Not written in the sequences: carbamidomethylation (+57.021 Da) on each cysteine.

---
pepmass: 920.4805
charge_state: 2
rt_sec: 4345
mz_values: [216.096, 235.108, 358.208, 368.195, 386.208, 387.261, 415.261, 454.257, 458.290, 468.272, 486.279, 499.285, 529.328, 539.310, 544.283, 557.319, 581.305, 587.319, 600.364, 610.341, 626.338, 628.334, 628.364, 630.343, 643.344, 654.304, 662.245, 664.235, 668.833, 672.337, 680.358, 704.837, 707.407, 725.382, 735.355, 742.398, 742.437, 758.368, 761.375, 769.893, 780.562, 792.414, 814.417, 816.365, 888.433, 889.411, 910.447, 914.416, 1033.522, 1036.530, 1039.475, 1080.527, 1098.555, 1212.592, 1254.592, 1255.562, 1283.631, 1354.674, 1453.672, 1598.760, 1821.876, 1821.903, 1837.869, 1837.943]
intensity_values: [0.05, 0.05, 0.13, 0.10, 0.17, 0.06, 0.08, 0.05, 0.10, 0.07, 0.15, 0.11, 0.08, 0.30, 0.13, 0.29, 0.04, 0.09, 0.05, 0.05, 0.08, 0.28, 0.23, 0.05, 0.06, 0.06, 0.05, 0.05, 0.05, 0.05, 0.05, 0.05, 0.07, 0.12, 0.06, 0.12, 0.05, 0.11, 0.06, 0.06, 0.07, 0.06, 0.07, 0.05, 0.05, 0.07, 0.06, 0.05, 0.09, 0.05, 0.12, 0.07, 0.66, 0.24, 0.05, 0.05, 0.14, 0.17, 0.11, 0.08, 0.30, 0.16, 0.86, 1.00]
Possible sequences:
- TSILAAANPIESQWNPK, 99%
Chemical formula: C82H130N22O26; Theoretical neutral mass: 1838.9527 Da; Precursor error: -3.4 ppm; Bonds covered: 10 of 16; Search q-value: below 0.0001; Protein match: DNA replication licensing factor MCM4 (MCM4, A0AAA9S1P6); Location: 633-649; Measured neutral mass: 1838.946 Da
Fragment matches: 1098.555 is y9, 539.310 is b6-H2O, 557.319 is b6, 1212.592 is y10, 628.364 is b7, 1354.674 is y12, 1283.631 is y11, 544.283 is y4, 358.208 is y3, 725.382 is b8-NH3, 742.398 is b8, 415.261 is b4, 529.328 is a6, 1080.527 is y9-H2O, 468.272 is b5-H2O, 769.893 is y14 2+, 387.261 is a4, 761.375 is y14-NH3 2+, 600.364 is a7, 610.341 is b7-H2O, 888.433 is y7, 672.337 is y5, 668.833 is y12-H2O 2+, 704.837 is y13-NH3 2+

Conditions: Species of origin: Bos taurus. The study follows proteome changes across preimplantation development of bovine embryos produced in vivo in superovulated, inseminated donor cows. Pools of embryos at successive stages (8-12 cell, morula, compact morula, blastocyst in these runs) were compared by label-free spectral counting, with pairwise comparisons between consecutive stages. Embryo pools lysed, reduced, alkylated and Trypsin/LysC digested with PreOmics iST kit; one embryo-equivalent (~300 ng) on Aurora C18 nanoLC column, 120 min gradient, timsTOF Pro DDA-PASEF; spectral counting quantification. Experimental condition: strain: Holstein (donor dams); material: pooled embryos; setting: developed in vivo; time: blastocyst. Digestion was done with trypsin. Spectra from timsTOF Pro.